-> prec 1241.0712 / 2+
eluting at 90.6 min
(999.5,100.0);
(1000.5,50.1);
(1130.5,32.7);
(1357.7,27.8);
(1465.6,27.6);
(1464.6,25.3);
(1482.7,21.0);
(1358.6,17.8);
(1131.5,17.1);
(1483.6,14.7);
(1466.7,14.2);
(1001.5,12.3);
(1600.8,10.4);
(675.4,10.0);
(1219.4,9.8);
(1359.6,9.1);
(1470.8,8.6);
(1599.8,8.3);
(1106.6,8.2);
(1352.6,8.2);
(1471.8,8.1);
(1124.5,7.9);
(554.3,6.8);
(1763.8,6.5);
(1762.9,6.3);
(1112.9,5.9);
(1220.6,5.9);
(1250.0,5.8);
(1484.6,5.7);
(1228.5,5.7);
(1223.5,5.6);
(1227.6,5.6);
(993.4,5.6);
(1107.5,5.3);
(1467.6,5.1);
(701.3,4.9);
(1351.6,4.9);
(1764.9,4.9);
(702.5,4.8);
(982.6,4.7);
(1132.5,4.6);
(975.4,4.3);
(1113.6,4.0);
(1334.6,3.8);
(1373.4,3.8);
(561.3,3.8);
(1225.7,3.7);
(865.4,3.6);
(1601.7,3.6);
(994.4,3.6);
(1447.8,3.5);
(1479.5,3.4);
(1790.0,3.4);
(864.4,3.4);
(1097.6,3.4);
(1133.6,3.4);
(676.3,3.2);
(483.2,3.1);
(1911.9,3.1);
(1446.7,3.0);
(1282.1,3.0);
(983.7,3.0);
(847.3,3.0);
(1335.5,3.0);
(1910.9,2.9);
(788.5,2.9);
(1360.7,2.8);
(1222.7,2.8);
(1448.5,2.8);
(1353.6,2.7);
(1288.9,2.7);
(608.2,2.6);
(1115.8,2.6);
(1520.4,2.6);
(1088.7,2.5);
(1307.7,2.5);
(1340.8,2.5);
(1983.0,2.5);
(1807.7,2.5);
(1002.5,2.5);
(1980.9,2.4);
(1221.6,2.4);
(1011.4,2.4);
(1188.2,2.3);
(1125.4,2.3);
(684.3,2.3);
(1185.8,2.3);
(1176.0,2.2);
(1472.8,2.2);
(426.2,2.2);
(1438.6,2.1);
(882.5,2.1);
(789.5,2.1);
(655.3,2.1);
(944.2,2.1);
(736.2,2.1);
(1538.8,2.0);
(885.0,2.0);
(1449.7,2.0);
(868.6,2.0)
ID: EQQN(deam)AFYEILNMPNLNEEQR - favoured; else EQQ(deam)NAFYEILNMPNLNEEQR - outside chance; else EQ(deam)QNAFYEILNMPNLNEEQR - outside chance
From protein: Immunoglobulin G-binding protein A (spa, P38507) | Location: 161-180
Annotation (top candidate):
- 483.2: b4-H2O
- 554.3: b5-H2O
- 561.3: y4
- 675.4: y5
- 676.3: y5 iso1
- 701.3: b6-H2O
- 788.5: y6
- 864.4: b7-H2O
- 865.4: b7-NH3
- 993.4: b8-H2O
- 999.5: y8
- 1000.5: y8 iso1
- 1011.4: b8
- 1106.6: b9-H2O
- 1113.6: y9-NH3
- 1124.5: b9
- 1125.4: b9 iso1
- 1130.5: y9
- 1131.5: y9 iso1
- 1227.6: y10-NH3
- 1334.6: b11-NH3
- 1335.5: b11-NH3 iso1
- 1351.6: b11
- 1357.7: y11
- 1358.6: y11 iso1
- 1464.6: b12-H2O
- 1465.6: b12-NH3
- 1466.7: b12-NH3 iso1
- 1470.8: y12
- 1471.8: y12 iso1
- 1482.7: b12
- 1483.6: b12 iso1
- 1599.8: y13
- 1762.9: y14
- 1763.8: y14 iso1
- 1980.9: y16

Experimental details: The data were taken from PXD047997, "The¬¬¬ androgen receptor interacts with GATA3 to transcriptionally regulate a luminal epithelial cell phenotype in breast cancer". The sample was obtained from Homo sapiens. Recorded for this sample: material: breast cancer cell line chromatin; extract: chromatin immunoprecipitation (RIME). Protease: trypsin. How were the spectra acquired? On LTQ Orbitrap Velos, using CID. Low-resolution MS/MS; allow 0.5 m/z on fragment masses.